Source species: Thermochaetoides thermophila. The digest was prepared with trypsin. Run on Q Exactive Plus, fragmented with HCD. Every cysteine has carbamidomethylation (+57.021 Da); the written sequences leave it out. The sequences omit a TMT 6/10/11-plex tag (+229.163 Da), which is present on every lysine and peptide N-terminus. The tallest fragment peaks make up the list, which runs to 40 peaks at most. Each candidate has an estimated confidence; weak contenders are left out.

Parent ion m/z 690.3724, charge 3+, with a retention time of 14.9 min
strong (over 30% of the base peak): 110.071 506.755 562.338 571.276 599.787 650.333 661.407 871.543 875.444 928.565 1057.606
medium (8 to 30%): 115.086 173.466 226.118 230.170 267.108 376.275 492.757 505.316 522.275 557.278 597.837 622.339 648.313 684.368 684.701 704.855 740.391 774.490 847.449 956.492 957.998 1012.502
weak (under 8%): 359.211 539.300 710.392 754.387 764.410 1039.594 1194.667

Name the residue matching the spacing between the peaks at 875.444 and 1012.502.
Subtraction gives 137.058, which matches the residue mass of histidine (H) (137.059).

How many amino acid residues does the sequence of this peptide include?
14 residues.

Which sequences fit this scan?
EYQPQHEGPLVGEK
Estimated confidence: 99%
Next best: none

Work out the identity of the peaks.
imm. H = 110.07 | internal-QP = 226.12 | tag ion = 230.17 | internal-HE = 267.11 | b1 = 359.21 | y1 = 376.28 | y2 = 505.32 | b6++ = 506.76 | b2 = 522.28 | y3 = 562.34 | b7++ = 571.28 | y9++ = 597.84 | b8++ = 599.79 | a3 = 622.34 | b9++ = 648.31 | b3 = 650.33 | y4 = 661.41 | p-H2O+++ = 684.37 | p-NH3+++ = 684.70 | b10++ = 704.86 | y11++ = 710.39 | b11++ = 754.39 | y5 = 774.49 | a5 = 847.45 | y6 = 871.54 | b5 = 875.44 | y7 = 928.57 | b6 = 1012.50 | y8-H2O = 1039.59 | y8 = 1057.61 | y9 = 1194.67

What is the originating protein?
ubiquitinyl hydrolase 1 (CTHT_0001060, G0RYY9, Chaetomium thermophilum), residues 208 to 221.

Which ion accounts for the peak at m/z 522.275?
The ion b2 gives the peak at m/z 522.275; it corresponds to the first 2 residues (EY), charge 1+.

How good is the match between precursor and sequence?
The calculated m/z comes out at 690.3738, for an error of -2.0 ppm.

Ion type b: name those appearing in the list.
b1, b2, b3, b5, b6, b7, b8, b9, b10 and b11.